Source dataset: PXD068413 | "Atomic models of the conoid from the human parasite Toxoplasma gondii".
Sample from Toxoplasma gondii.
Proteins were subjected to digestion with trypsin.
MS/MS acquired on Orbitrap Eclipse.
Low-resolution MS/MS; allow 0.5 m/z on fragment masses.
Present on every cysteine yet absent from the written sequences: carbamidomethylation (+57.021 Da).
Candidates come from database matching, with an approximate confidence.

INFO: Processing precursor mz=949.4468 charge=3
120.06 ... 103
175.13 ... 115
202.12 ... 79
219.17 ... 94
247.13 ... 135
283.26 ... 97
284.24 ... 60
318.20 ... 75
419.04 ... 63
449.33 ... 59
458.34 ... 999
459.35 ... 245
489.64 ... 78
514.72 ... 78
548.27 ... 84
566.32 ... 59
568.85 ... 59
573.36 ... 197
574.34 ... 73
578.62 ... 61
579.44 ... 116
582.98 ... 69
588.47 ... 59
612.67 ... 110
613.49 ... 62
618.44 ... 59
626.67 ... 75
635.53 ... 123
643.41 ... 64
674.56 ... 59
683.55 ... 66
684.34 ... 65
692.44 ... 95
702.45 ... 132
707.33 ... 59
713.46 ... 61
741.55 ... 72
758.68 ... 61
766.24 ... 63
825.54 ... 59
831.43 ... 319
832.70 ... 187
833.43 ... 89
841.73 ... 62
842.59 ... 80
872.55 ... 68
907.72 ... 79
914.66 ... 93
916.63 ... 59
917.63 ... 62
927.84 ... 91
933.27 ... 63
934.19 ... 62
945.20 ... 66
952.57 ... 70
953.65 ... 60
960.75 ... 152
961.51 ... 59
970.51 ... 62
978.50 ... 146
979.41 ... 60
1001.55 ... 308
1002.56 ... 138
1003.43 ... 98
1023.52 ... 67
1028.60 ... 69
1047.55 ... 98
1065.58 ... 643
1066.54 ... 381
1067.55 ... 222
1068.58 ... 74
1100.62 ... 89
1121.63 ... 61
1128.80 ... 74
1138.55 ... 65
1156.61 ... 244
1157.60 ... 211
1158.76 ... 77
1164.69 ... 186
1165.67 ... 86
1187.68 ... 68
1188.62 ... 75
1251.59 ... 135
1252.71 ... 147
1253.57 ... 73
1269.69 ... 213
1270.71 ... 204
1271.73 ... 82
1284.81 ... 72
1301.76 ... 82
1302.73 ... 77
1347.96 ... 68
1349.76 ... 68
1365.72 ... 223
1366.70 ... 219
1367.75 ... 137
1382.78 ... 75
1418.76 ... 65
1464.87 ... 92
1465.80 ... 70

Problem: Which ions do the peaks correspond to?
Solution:
  175.13 y1
  219.17 a2
  247.13 b2
  318.20 b3
  458.34 y4
  459.35 y4 iso1
  566.32 b5
  573.36 y5
  574.34 y5 iso1
  582.98 y10^2+
  635.53 b11^2+
  702.45 y6
  713.46 b6
  741.55 b13^2+
  831.43 y7
  952.57 b8-H2O
  970.51 b8
  978.50 y8
  979.41 y8 iso1
  1047.55 y9-H2O
  1065.58 y9
  1066.54 y9 iso1
  1138.55 b10-H2O
  1156.61 b10
  1157.60 b10 iso1
  1164.69 y10
  1165.67 y10 iso1
  1251.59 y11
  1252.71 b11-NH3
  1253.57 b11-NH3 iso1
  1269.69 b11
  1270.71 b11 iso1
  1365.72 y12
  1366.70 y12 iso1
  1382.78 b12

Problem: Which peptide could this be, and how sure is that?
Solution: FVATFM[Oxidation]QEGELLVNSVSM[Oxidation]EEDPSVR (0.99)

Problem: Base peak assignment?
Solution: The peak at m/z 458.34 comes from y4, that is, the last 4 residues (PSVR), charge 1+.

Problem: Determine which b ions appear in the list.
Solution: b2, b3, b5, b6, b8, b10, b11, b12 and b13.